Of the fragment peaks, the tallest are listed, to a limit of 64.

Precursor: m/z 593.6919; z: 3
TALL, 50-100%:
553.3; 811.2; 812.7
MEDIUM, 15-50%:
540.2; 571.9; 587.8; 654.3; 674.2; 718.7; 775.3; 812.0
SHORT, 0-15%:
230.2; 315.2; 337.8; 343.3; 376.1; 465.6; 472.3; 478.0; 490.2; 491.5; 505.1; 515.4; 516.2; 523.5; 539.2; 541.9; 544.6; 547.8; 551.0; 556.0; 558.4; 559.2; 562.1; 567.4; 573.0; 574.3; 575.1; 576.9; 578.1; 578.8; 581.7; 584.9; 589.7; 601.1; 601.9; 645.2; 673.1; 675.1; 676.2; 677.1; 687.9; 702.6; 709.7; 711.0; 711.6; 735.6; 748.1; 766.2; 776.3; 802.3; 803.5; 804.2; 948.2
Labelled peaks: 376.1 y1 +K[TMT6plex]; 490.2 y2 +N; 576.9 y3 +S; 674.2 y4 +P; 516.2 y5²⁺ +K[TMT6plex]; 589.7 y6²⁺ +F; 654.3 y7²⁺ +E; 718.7 y8²⁺ +E; 601.1 b3 +[TMT6plex]-IEE; 748.1 b4 +F; 553.3 b5²⁺ +K[TMT6plex]; 315.2 a1; 472.3 b2 or y2-H2O; 587.8 parent-H2O³⁺; 578.1 y3+i; 675.1 y4+i
Sequence: [TMT6plex]-IEEFK[TMT6plex]PSNK[TMT6plex]
Confidence: firm
Modified residues: a TMT 6/10/11-plex tag on the N-terminus, a TMT 6/10/11-plex tag on K5 and a TMT 6/10/11-plex tag on K9; Elemental formula: C73[13C]12H138N15[15N]3O22; Error: -0.4 ppm; Matched intensity: 34%; Cleavages seen: 8 of 8; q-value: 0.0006; From protein: Ubiquitin-like modifier-activating enzyme 6 (Uba6, Q8C7R4); Taxon: Mus musculus; Observed mass: 1778.054 Da; Stretches of unproven order: none

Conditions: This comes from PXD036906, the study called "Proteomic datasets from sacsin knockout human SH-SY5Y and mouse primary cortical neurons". The sample originates from Mus musculus. Proteolysis: trypsin. Acquired with CID fragmentation. Fragment masses are of low resolution, good to about 0.5 m/z.